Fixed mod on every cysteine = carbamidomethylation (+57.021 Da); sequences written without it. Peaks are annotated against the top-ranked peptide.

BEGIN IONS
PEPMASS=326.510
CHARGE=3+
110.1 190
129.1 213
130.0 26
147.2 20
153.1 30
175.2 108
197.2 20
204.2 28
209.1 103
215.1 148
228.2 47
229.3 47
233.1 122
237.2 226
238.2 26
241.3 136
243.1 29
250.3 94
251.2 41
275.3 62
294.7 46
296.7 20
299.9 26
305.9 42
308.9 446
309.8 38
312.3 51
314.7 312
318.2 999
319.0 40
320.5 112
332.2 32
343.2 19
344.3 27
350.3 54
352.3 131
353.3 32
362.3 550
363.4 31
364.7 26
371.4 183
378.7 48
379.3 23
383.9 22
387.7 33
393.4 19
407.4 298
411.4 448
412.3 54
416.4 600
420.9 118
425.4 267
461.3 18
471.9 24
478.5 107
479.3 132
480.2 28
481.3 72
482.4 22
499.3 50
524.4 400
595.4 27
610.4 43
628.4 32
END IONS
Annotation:
* 147.2 = y1 +K
* 204.2 = y2 +G
* 275.3 = y3 +A
* 362.3 = y4 +S
* 499.3 = y5 +H
* 250.3 = y5++
* 628.4 = y6 +E
* 314.7 = y6++
* 371.4 = y7++ +I
* 420.9 = y8++ +V
* 237.2 = b2 +HV
* 350.3 = b3 +I
* 479.3 = b4 +E
* 308.9 = b5++ +H
* 352.3 = b6++ +S
* 416.4 = b8++ +AG
* 241.3 = y5-H2O++
* 407.4 = b8-H2O++
* 209.1 = a2
* 320.5 = prec-H2O+++
* 110.1 = immonium H
* 363.4 = y4 iso1
* 480.2 = b4 iso1
Sequences that fit:
1. HVIEHSAGK - 99%
Formula: C42H68N14O13; Cleavages seen: 8 of 8; Measured neutral mass: 976.508 Da

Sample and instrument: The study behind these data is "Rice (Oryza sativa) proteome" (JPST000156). Species of origin: Oryza sativa. Sample details: material: undifferentiated cultured cells; extract: tryptic digest. The proteins had been digested by trypsin. Analysis was carried out on LTQ Orbitrap. Fragment masses are of low resolution, good to about 0.5 m/z.